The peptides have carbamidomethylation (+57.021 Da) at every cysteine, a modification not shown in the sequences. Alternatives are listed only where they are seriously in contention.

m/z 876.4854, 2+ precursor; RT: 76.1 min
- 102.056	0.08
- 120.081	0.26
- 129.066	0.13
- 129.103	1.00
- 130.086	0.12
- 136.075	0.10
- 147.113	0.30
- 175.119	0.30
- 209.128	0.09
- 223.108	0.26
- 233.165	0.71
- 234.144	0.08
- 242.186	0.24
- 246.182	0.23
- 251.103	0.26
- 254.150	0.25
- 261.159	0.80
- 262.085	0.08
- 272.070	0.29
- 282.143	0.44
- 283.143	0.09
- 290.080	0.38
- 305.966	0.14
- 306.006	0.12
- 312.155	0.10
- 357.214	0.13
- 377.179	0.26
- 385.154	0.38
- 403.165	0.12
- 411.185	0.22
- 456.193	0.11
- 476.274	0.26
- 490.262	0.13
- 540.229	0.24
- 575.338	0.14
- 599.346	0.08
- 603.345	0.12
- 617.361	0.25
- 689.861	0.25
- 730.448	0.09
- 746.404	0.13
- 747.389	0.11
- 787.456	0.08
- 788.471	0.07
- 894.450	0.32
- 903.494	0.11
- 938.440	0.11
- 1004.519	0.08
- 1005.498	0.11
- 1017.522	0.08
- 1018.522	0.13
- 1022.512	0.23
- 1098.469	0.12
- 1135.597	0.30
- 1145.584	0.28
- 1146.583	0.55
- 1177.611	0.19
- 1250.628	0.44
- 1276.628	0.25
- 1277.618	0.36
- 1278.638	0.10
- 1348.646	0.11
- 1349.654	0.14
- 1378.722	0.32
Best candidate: IFIKDIQFGDVTEVK
ID confidence: confident
PTMs: none
Elemental formula: C82H130N18O24
Calculated mass: 1750.9505 Da
Precursor error: +3.3 ppm
Matched intensity: 50%
Bond coverage: 11 of 14
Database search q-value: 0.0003
Source protein: Glycine reductase complex component B subunits alpha and beta (Selenoprotein PB alpha/beta) (grdE, Q185M5)
Taxon: Clostridioides difficile
Residues the ladder does not order: I1-F2, G9-D10, T12-E13
Peaks accounted for:
- 102.056: imm(E)
- 120.081: imm(F)
- 129.103: y1-H2O
- 130.086: y1-NH3
- 147.113: y1
- 233.165: a2
- 242.186: internal-IK
- 246.182: y2
- 261.159: b2
- 357.214: y3-H2O
- 476.274: y4
- 575.338: y5
- 599.346: b5-H2O
- 617.361: b5
- 689.861: y12(2+)
- 730.448: b6
- 746.404: y13(2+)
- 747.389: y7
- 894.450: y8
- 1004.519: y9-H2O
- 1005.498: y9-NH3
- 1022.512: y9
- 1135.597: y10
- 1177.611: b10
- 1250.628: y11
- 1378.722: y12

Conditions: The sample derives from Clostridioides difficile 630. Experimental condition: strain: 630; material: spores; extract: total spore proteins, urea 8 M. Digestion protease: trypsin. Note that the data were acquired on Q Exactive HF with HCD fragmentation.